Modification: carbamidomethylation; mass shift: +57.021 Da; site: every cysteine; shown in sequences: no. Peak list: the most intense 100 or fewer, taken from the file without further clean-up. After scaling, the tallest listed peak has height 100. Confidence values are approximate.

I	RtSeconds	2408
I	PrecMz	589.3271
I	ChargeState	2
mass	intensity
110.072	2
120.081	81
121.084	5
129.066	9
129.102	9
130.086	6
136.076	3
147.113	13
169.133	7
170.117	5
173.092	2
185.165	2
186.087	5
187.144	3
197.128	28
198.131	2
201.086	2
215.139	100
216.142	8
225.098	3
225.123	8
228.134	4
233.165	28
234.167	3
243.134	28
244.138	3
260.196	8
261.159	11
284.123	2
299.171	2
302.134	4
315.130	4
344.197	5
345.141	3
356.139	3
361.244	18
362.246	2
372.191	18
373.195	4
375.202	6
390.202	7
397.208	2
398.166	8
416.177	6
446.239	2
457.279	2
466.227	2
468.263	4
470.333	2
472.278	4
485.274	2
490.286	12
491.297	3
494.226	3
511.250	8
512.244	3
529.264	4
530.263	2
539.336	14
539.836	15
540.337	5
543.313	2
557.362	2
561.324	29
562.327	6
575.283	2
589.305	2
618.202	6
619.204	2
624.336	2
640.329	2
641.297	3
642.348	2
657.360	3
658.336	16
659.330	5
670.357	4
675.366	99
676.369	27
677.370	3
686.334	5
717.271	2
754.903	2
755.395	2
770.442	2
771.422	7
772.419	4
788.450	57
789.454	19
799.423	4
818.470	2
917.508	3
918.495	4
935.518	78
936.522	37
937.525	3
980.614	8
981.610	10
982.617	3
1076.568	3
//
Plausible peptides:
- EIFLNAETIK, 0.99
Elemental formula: C54H88N12O17; Precursor error: +0.5 ppm; Share of listed intensity explained: 80%; Cleavages seen: 8 of 9; Species: Homo sapiens; Precursor neutral mass: 1176.640 Da
Ions assigned: y1+ 147.113, y2+ 260.196, y3+ 361.244, y4+ 490.286, y5+ 561.324, y6+ 675.366, y7+ 788.450, y8+ 935.518, y8++ 468.263, b2+ 243.134, b3+ 390.202, y1-H2O+ 129.102, y1-NH3+ 130.086, y4-H2O+ 472.278, y5-H2O+ 543.313, y6-H2O+ 657.360, y6-NH3+ 658.336, y7-H2O+ 770.442, y7-NH3+ 771.422, y8-H2O+ 917.508, y8-NH3+ 918.495, b2-H2O+ 225.123, b3-H2O+ 372.191, b4-H2O+ 485.274, b6-H2O+ 670.357, a2+ 215.139, int. AE-CO 173.092, int. NA 186.087, int. AE 201.086, int. LN 228.134, int. IF-CO 233.165, int. IF 261.159, int. AET-H2O 284.123, int. LNA 299.171, int. AET 302.134, int. NAE 315.130, int. FLN 375.202, int. NAET 416.177, int. FLNA 446.239, immonium F 120.081, immonium F iso1 121.084, a2+ iso1 216.142, int. IF-CO iso1 234.167, b2+ iso1 244.138, y3+ iso1 362.246, b3-H2O+ iso1 373.195, y5+ iso1 562.327, y6+ iso1 676.369, y6+ iso2 677.370, y7-NH3+ iso1 772.419, y7+ iso1 789.454, y8+ iso1 936.522, y8+ iso2 937.525

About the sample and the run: Source species: Homo sapiens. Dissociation method: HCD.